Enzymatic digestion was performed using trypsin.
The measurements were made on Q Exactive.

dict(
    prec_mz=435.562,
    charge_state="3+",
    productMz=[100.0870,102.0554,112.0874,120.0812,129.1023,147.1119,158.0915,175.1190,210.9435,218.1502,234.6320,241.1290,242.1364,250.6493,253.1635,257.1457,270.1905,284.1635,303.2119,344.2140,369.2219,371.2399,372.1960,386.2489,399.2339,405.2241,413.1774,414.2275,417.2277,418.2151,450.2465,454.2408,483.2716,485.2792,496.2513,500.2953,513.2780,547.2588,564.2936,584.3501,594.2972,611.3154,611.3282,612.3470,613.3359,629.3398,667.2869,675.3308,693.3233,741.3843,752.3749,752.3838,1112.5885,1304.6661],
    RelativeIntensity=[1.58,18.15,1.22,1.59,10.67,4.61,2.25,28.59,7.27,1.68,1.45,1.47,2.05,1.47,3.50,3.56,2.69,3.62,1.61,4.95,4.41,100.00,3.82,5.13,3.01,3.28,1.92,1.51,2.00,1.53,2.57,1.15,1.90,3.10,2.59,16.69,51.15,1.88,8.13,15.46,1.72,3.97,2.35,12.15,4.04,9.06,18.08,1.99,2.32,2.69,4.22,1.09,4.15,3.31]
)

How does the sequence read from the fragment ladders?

The precursor is at m/z 435.562, its charge is 3+, and its neutral mass is 1303.664 Da.

y ions in order from the C-terminus, measured from water plus a proton (19.018):
y1 147.1119: +128.0941 = K
y2 303.2119: +156.1000 = R
y3 450.2465: +147.0346 = M(+15.99)
y4 564.2936: +114.0471 = N
y5 693.3233: +129.0297 = E
Taking the last y ion from MH+ leaves 611.35 = residues left unassigned

b series read N-terminus first; origin at a proton (1.007):
b2 270.1905: +269.1832 = a gap, perhaps L/I + R
b3 399.2339: +129.0434 = E
b4 513.2780: +114.0441 = N
b5 612.3470: +99.0690 = V
b6 741.3843: +129.0373 = E

These steps get as far as (269.1832 Da)ENVENM(ox)RK, leaving the gaps open.

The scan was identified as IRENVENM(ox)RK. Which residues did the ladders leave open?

269.1832 Da is IR, whose residues add up to 269.185.
Whole peptide: calculated 1303.667 Da, measured 1303.664.

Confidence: 99%
Assignments: imm. E = 102.0554 | imm. R-NH3 = 112.0874 | y1-H2O+ = 129.1023 | y1+ = 147.1119 | b2-NH3+ = 253.1635 | b4++ = 257.1457 | b2+ = 270.1905 | y2+ = 303.2119 | a3+ = 371.2399 | y3-CH4SO+ = 386.2489 | b3+ = 399.2339 | precursor-CH4SO+++ = 414.2275 | y3+ = 450.2465 | a4+ = 485.2792 | b4-NH3+ = 496.2513 | b4+ = 513.2780 | y4-NH3+ = 547.2588 | y4+ = 564.2936 | a5+ = 584.3501 | b5+ = 612.3470 | y5-H2O+ = 675.3308 | y5+ = 693.3233 | b6+ = 741.3843 | precursor+ = 1304.6661